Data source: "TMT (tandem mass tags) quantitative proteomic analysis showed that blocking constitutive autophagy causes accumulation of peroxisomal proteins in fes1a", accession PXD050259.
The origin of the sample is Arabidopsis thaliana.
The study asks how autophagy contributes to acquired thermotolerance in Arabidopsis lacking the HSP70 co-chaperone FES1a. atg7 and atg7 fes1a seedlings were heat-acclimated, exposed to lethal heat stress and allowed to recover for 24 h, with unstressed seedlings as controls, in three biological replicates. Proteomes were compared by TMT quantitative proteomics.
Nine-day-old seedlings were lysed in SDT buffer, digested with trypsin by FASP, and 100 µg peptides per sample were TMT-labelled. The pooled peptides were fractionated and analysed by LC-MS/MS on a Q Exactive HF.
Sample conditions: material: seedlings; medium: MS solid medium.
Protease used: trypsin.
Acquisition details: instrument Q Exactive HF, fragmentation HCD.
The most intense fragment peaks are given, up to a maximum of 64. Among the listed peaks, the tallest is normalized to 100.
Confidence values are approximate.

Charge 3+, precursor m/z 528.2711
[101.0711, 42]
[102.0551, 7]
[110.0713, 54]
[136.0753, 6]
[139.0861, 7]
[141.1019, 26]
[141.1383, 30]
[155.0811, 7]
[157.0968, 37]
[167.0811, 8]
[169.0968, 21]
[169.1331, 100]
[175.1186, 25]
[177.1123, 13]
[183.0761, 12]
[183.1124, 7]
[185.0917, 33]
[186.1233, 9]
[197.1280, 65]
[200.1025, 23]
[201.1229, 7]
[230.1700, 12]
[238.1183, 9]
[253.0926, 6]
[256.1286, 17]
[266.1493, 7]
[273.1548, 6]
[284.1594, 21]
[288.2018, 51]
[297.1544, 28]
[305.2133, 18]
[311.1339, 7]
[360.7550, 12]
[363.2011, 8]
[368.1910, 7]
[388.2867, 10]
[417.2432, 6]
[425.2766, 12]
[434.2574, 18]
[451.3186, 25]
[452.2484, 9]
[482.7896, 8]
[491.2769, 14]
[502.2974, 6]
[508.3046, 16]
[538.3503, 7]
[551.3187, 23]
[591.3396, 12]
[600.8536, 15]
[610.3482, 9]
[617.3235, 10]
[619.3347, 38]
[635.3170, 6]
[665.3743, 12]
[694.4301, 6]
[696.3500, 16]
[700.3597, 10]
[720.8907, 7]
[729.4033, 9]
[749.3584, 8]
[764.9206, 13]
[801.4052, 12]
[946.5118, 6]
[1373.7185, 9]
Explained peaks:
mz,ion
175.1186,y1 +R
288.2018,y2 +L
502.2974,y4 +VD
617.3235,y5 +D
434.2574,b1 +(+304.21)-E
491.2769,b2 +G
619.3347,b3 +Q
700.3597,y6-CH4SO
801.4052,y7-CH4SO
591.3396,a3
101.0711,immonium Q
102.0551,immonium E
305.2133,cleaved tag
Suggested sequence: (+304.21)-EGQVTM(+15.99)DVDLR
Reliability: 90%
Modifications: a TMTpro tag on the N-terminus and oxidation on M6; Precursor mass error: -4.9 ppm; Explained intensity: 24%; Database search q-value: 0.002; Residues the ladder does not order: V4-M6, V8-D9